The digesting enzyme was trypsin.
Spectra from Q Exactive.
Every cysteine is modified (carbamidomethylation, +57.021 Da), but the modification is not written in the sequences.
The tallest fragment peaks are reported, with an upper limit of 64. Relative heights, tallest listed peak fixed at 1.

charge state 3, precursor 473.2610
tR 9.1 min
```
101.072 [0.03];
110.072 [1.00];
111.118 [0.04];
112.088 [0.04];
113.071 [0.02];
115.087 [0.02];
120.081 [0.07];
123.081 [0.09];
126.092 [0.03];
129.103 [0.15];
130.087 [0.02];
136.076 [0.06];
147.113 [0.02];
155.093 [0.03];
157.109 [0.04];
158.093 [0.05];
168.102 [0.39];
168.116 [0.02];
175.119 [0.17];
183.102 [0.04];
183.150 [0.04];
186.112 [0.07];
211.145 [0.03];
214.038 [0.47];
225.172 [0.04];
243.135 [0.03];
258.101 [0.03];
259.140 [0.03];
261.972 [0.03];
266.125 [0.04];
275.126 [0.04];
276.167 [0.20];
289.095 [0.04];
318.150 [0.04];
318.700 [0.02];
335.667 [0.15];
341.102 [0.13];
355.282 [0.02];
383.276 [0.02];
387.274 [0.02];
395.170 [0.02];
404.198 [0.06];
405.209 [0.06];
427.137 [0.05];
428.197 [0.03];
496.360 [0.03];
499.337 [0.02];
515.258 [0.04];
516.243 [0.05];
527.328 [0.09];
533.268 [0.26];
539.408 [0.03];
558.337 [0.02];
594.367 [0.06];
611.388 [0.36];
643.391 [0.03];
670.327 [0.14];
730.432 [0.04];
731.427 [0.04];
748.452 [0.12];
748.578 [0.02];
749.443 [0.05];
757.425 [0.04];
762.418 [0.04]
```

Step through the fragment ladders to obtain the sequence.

With m/z 473.2610 and charge 3+, the precursor has a neutral mass of 1416.761 Da.

The y ions, taken from the C-terminus, build up from water plus a proton (19.018):
y1 175.119: +156.101 = R
y2 276.167: +101.048 = T
y3 405.209: +129.042 = E
y4 533.268: +128.059 = Q
y5 670.327: +137.059 = H
How far from the last y ion to MH+? 747.44 = unidentified residues

b ions in order from the N-terminus, measured from a proton (1.007):
b? 383.276: +382.269 = unidentified residues
b? 496.360: +113.084 = L/I
b? 611.388: +115.028 = D
b? 748.452: +137.064 = H

Partial sequence: [gap 382.269]LDHHQETR. L = Leu or Ile.

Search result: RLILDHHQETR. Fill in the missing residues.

382.269 Da is RLI, whose residues add up to 382.269.
Peptide mass: 1416.759 Da (calculated).

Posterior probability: 0.99
Peak identities:
Imm-Q: 101.072
Imm-H: 110.072
Imm-R-NH3: 112.088
y1-H2O+: 157.109
y1-NH3+: 158.093
y1+: 175.119
y2-NH3+: 259.140
HQ internal: 266.125
HH internal: 275.126
y2+: 276.167
y5++: 335.667
a3+: 355.282
b3+: 383.276
HQE internal: 395.170
y6++: 404.198
y3+: 405.209
b4+: 496.360
y4-H2O+: 515.258
y4-NH3+: 516.243
y4+: 533.268
b5-NH3+: 594.367
b5+: 611.388
y5+: 670.327
b6-H2O+: 730.432
b6-NH3+: 731.427
b6+: 748.452